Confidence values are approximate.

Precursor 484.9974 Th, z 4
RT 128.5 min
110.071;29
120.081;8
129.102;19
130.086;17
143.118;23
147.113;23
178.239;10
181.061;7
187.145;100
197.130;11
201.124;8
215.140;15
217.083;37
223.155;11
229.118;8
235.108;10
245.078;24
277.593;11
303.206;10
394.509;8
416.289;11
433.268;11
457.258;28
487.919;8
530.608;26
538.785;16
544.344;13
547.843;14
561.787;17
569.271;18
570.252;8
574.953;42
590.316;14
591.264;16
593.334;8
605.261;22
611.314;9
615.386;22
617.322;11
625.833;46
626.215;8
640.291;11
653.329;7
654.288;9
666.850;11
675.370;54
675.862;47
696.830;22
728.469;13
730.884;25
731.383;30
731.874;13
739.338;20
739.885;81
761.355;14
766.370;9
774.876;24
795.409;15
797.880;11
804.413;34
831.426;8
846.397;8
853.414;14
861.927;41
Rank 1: no confident match
Observed mass: 1935.960 Da

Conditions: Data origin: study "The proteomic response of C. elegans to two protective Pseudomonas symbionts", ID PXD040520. Sample species: Caenorhabditis elegans. Sample details: material: whole body; genotype: wild type; treatment: Escherichia coli OP50 (control); time: 12 h post L4 (young adult); medium: peptone-free medium plates. Digestion: trypsin. Measured on Orbitrap Fusion Lumos (HCD).